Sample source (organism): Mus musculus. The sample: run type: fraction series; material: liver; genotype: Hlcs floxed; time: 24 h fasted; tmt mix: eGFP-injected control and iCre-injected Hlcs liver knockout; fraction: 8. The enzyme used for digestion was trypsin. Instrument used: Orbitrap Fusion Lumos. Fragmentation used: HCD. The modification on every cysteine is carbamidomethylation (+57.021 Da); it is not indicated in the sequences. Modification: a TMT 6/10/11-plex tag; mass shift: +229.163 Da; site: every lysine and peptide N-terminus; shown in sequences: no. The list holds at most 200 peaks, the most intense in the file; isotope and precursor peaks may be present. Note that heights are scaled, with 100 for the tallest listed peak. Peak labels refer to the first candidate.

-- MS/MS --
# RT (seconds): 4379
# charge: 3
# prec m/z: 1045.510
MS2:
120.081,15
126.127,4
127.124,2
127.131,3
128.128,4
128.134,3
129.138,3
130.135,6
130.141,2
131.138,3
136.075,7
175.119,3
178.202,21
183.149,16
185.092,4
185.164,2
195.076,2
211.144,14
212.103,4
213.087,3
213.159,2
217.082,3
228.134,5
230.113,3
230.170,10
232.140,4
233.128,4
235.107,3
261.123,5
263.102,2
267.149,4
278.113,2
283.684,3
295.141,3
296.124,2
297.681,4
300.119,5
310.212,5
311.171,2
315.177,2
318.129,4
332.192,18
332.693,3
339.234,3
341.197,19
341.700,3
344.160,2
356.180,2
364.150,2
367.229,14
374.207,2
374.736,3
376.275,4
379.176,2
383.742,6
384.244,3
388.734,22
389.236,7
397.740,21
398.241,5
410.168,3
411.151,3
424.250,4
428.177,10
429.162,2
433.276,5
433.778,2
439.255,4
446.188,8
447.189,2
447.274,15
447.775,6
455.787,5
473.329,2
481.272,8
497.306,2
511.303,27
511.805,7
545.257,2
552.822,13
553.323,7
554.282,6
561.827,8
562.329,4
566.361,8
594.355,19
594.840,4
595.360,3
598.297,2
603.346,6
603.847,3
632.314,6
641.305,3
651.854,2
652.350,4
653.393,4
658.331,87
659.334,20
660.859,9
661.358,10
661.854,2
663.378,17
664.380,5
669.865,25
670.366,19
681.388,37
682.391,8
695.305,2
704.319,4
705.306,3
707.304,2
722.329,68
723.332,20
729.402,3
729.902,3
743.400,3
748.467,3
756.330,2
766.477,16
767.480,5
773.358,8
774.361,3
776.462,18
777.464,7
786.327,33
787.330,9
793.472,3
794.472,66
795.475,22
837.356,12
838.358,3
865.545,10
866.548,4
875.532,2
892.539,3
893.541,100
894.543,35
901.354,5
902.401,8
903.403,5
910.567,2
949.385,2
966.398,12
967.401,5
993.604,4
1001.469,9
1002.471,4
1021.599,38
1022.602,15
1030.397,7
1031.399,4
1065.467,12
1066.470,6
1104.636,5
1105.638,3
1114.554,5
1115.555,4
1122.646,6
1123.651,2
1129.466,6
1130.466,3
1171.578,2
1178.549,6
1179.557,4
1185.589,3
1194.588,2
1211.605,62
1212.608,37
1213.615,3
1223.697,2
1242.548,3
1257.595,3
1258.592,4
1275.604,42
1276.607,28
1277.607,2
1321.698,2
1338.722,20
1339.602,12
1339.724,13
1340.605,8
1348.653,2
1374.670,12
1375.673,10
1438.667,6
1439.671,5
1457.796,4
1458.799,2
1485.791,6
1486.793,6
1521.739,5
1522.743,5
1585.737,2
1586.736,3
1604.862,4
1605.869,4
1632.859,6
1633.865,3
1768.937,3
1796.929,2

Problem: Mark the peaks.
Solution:
175.119  y1 +R
232.140  y2 +G
379.176  y3 +M[+15.9949]
786.327  y6 +PYM[+15.9949]
901.354  y7 +D
1030.397  y8 +E
1129.466  y9 +V
1242.548  y10 +L
1339.602  y11 +P
367.229  b1 +H
424.250  b2 +G
481.272  b3 +G
594.355  b4 +L
297.681  b4++
681.388  b5 +S
341.197  b5++
794.472  b6 +L
397.740  b6++
893.541  b7 +V
447.274  b7++
1021.599  b8 +Q
511.303  b8++
1122.646  b9 +T
561.827  b9++
1223.697  b10 +T
1338.722  b11 +D
669.865  b11++
1485.791  b12 +F
743.400  b12++
1632.859  b13 +F
315.177  y3-CH4SO
722.329  y6-CH4SO
837.356  y7-CH4SO
966.398  y8-CH4SO
1065.467  y9-CH4SO
1178.549  y10-CH4SO
1275.604  y11-CH4SO
1438.667  y12-CH4SO
1585.737  y13-CH4SO
663.378  b5-H2O
332.192  b5-H2O++
776.462  b6-H2O
388.734  b6-H2O++
875.532  b7-H2O
1104.636  b9-H2O
552.822  b9-H2O++
603.346  b10-H2O++
1321.698  b11-NH3
660.859  b11-H2O++
339.234  a1
566.361  a4
653.393  a5
766.477  a6
865.545  a7
993.604  a8
1457.796  a12
1604.862  a13
183.149  internal PL-CO
185.092  internal DP-CO
185.164  internal LV-CO
211.144  internal PL
212.103  internal QT-H2O
213.087  internal DP
213.159  internal LV
217.082  internal TD
228.134  internal VQ
230.113  internal QT
233.128  internal YP-CO
235.107  internal DF-CO
261.123  internal YP
263.102  internal DF
300.119  internal TTD-H2O
310.212  internal PLV
318.129  internal TTD
364.150  internal TDF
374.207  internal YPL
410.168  internal DFF
439.255  internal PLVE
446.188  internal QTTD
554.282  internal PLVED
120.081  Imm-F
136.075  Imm-Y
230.170  whole tag
126.127  reporter
127.124  reporter
127.131  reporter
128.128  reporter
128.134  reporter
129.138  reporter
130.135  reporter
130.141  reporter
131.138  reporter
332.693  b5-H2O++ isotope
341.700  b5++ isotope
389.236  b6-H2O++ isotope
398.241  b6++ isotope
447.189  internal QTTD isotope
447.775  b7++ isotope
511.805  b8++ isotope
553.323  b9-H2O++ isotope
562.329  b9++ isotope
595.360  b4 isotope
603.847  b10-H2O++ isotope
661.358  b11-H2O++ isotope
661.854  b11-H2O++ 2nd isotope
664.380  b5-H2O isotope
670.366  b11++ isotope
682.391  b5 isotope
723.332  y6-CH4SO isotope
767.480  a6 isotope
777.464  b6-H2O isotope
787.330  y6 isotope
795.475  b6 isotope
838.358  y7-CH4SO isotope
866.548  a7 isotope
894.543  b7 isotope
967.401  y8-CH4SO isotope
1022.602  b8 isotope
1031.399  y8 isotope
1066.470  y9-CH4SO isotope
1105.638  b9-H2O isotope
1123.651  b9 isotope
1130.466  y9 isotope
1179.557  y10-CH4SO isotope
1276.607  y11-CH4SO isotope
1277.607  y11-CH4SO 2nd isotope
1339.724  b11 isotope
1340.605  y11 isotope
1439.671  y12-CH4SO isotope
1458.799  a12 isotope
1486.793  b12 isotope
1586.736  y13-CH4SO isotope
1605.869  a13 isotope
1633.865  b13 isotope

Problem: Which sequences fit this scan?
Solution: HGGLSLVQTTDFFYPLVEDPYM[+15.9949]M[+15.9949]GR (very high)